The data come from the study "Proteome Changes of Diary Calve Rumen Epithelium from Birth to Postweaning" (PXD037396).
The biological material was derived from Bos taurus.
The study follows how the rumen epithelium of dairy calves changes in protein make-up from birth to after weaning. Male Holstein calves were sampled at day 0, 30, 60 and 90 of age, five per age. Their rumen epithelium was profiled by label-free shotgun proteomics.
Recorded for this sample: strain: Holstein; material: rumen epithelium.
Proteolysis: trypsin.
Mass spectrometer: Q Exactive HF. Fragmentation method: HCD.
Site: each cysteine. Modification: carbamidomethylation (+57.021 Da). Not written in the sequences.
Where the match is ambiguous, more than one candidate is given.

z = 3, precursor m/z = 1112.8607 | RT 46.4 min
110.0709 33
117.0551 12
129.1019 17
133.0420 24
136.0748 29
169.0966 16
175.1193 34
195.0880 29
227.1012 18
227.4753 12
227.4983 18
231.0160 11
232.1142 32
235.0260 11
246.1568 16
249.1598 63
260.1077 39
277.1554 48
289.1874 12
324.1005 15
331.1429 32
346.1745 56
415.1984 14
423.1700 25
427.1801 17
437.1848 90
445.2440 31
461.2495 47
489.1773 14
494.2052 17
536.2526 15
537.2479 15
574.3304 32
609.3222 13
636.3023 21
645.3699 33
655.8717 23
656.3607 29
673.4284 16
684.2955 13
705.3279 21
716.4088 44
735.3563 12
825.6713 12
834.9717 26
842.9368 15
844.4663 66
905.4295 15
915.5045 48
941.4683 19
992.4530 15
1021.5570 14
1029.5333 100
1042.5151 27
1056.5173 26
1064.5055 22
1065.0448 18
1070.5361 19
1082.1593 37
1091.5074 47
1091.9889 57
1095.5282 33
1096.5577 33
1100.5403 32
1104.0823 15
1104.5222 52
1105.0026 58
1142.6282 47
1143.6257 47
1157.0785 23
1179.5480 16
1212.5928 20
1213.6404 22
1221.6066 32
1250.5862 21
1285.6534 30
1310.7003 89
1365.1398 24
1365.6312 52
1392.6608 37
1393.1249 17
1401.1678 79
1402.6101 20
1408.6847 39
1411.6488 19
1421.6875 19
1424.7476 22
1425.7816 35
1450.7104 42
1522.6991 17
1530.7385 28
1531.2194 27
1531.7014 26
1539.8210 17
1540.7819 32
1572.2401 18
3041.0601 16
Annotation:
175.12 y1 +R
246.16 y2 +A
461.25 y4 +SQ
574.33 y5 +L
645.37 y6 +A
716.41 y7 +A
844.47 y8 +Q
915.50 y9 +A
1029.53 y10 +N
1142.63 y11 +L
1310.70 y13 +PA
655.87 y13^2
1540.78 y15 +DN[+0.9840]
1100.54 y21^2
1157.08 y22^2 +L
1221.61 y23^2 +E
1365.63 y25^2 +CQ
1401.17 y26^2 +A
1450.71 y27^2 +V
277.16 b2 +IY
437.18 b3 +C
536.25 b4 +V
1091.51 y21-H2O^2
1212.59 y23-H2O^2
1392.66 y26-NH3^2
249.16 a2
169.10 PA internal
232.11 CV-CO internal
260.11 CV internal
324.10 YC internal
331.14 CVA internal
423.17 YCV internal
489.18 ACQE internal
494.21 YCVA internal
133.04 C(cam) immonium
136.07 Y immonium
1143.63 y11 isotope
Putative peptide: IYCVACQELDSDVDKDN[+0.9840]PALNAQAALSQAR (0.85); or other (0.15)
Mods: deamidation on N17 | Chemical formula: C138H222N40O52S2 | Monoisotopic mass: 3335.5398 Da | Matched intensity: 52% | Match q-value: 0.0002 | Observed mass: 3335.560 Da | Residues whose order the peaks leave open: I1-Y2, C6-Q7, D10-K15, D16-N17, P18-A19, S27-Q28